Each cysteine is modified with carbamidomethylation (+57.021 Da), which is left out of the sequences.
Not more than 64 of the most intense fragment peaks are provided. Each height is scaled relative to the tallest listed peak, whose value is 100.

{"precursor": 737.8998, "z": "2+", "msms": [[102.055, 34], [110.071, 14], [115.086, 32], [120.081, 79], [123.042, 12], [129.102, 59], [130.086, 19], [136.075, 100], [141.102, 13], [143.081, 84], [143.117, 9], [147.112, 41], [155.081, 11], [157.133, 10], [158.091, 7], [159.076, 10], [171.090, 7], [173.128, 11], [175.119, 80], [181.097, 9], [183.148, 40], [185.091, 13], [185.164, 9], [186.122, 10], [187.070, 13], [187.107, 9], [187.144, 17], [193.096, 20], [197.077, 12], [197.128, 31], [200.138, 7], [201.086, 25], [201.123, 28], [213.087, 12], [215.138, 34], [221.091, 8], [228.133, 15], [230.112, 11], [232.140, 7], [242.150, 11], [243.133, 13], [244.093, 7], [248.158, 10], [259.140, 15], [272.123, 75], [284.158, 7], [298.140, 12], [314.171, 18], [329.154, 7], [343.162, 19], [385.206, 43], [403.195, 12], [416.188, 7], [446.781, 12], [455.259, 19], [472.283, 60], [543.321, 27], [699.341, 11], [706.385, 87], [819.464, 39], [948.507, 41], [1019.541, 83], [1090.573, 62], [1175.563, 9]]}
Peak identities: 175.119 = y_1, 472.283 = y_4, 543.321 = y_5, 706.385 = y_6, 819.464 = y_7, 948.507 = y_8, 1019.541 = y_9, 1090.573 = y_10, 143.081 = b_2, 272.123 = b_3, 385.206 = b_4, 158.091 = y_1-NH3, 259.140 = y_2-NH3, 455.259 = y_4-NH3, 115.086 = a_2, 173.128 = VT-CO internal, 197.128 = PV internal, 201.086 = AE internal, 201.123 = VT internal, 215.138 = EL-CO internal, 243.133 = EL internal, 314.171 = AEL internal, 102.055 = immonium E, 136.075 = immonium Y
Putative peptide: AAELAAEIYAPVTR (very strong)
Mods: none | Formula: C66H107N17O21 | Matched intensity: 63% | Bond coverage: 10 of 13 | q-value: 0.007 | Measured neutral mass: 1473.785 Da | Cleavage: one end was not made by the enzyme

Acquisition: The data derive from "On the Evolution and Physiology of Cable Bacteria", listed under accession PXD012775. This one is from Candidatus Electronema. Recorded for this sample: material: freshwater sediment enrichment lysate. Enzyme used for proteolysis: trypsin. Note that the instrument was Q Exactive. Note that fragments of known charge are reported as if singly charged.